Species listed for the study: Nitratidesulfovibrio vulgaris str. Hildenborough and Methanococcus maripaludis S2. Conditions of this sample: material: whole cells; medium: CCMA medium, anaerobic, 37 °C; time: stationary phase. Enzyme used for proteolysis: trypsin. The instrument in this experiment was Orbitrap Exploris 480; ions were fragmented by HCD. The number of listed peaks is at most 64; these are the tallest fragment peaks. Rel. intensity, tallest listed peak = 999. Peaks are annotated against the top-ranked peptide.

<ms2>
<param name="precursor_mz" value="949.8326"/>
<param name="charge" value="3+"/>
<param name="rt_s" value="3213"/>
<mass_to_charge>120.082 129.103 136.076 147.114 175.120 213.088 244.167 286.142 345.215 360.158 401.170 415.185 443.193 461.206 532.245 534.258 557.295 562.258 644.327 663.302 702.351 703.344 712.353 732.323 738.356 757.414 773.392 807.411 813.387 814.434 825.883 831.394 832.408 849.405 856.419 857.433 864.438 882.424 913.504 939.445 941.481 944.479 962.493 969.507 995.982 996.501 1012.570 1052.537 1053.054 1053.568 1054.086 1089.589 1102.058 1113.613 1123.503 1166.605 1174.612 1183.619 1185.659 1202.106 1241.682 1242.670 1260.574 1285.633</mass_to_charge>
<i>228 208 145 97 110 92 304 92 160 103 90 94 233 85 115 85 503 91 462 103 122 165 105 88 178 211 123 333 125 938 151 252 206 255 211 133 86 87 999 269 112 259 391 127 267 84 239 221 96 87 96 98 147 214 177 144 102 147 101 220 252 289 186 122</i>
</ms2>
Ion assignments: 913.50 y9; 814.43 y8; 557.30 y5; 644.33 y6; 962.49 b9; 244.17 y2; 944.48 b9-H2O; 849.41 b8; 1241.68 y13; 831.39 b8-H2O; 1012.57 y10; 120.08 immonium F; 1113.61 y11; 757.41 y7; 129.10 y1-H2O; 345.22 y3; 532.25 int PDFTA; 663.30 b6; 360.16 int PDF; 147.11 y1; 415.19 b4; 213.09 int PD; 286.14 b3; 562.26 b5; 401.17 int SPDT; 732.32 b7-H2O; 461.21 int PDFT; 534.26 a5
Possible identities: {"EGVEFTSVLPDFTALGATVVGISPDTPK": "99%"}
Mods: none | Chemical formula: C129H203N29O43 | Monoisotopic mass: 2846.4590 Da | Precursor error: +6.0 ppm